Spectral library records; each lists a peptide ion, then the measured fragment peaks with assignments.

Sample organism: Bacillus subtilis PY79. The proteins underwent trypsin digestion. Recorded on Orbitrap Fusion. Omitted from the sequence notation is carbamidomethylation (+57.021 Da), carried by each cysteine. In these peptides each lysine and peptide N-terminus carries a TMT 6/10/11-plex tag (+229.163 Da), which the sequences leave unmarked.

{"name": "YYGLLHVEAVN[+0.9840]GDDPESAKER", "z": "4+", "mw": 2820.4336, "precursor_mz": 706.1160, "data": [[110.071, 29, "immonium H"], [175.119, 4, "y1"], [200.140, 4], [209.140, 3], [230.171, 7, "cleaved tag"], [259.268, 21], [300.156, 3, "VEA internal"], [376.276, 4], [393.235, 3, "b1"], [516.336, 6, "SAK internal"], [580.333, 3], [607.331, 7], [613.320, 15, "b3"], [615.405, 4], [642.377, 9], [679.401, 3], [684.889, 3], [697.878, 3], [698.409, 8, "a4"], [726.404, 38, "b4"], [811.493, 5, "a5"], [819.490, 10, "y5"], [839.488, 54, "b5"], [887.459, 5], [888.458, 10], [948.540, 6, "y6"], [976.547, 23, "b6"], [1027.573, 4, "y7-H2O"], [1028.557, 3, "y7-NH3"], [1045.584, 100, "y7"], [1075.616, 4, "b7"], [1160.609, 8, "y8"], [1204.659, 8, "b8"], [1275.693, 7, "b9"], [1332.662, 19, "y10"], [1447.689, 13, "y11"], [1546.757, 6, "y12"], [1617.791, 5, "y13"], [1746.835, 6, "y14"], [1845.900, 6, "y15"]]}
ID confidence: confident

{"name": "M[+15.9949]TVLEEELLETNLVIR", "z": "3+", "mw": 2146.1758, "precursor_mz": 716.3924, "data": [[102.055, 21, "immonium E"], [120.081, 67], [136.076, 33], [144.077, 20], [172.072, 62], [175.119, 42, "y1"], [186.087, 20], [230.170, 48, "cleaved tag"], [243.134, 13], [259.268, 100], [284.124, 55], [289.162, 20], [369.214, 16], [372.193, 18], [376.277, 46], [397.209, 33], [477.325, 13], [545.306, 16], [577.323, 21, "b3"], [658.390, 27], [663.390, 22], [690.408, 19, "b4"], [700.411, 23], [720.365, 45], [762.458, 17], [772.477, 23], [819.450, 21, "b5"], [843.514, 25], [844.492, 31, "y7"], [867.433, 28], [884.500, 14, "b6-CH4SO"], [888.483, 22], [938.472, 27], [948.496, 17, "b6"], [957.576, 26, "y8"], [971.572, 25], [1013.538, 16, "b7-CH4SO"], [1077.535, 23, "b7"], [1100.617, 22], [1239.600, 16]]}
ID confidence: fairly confident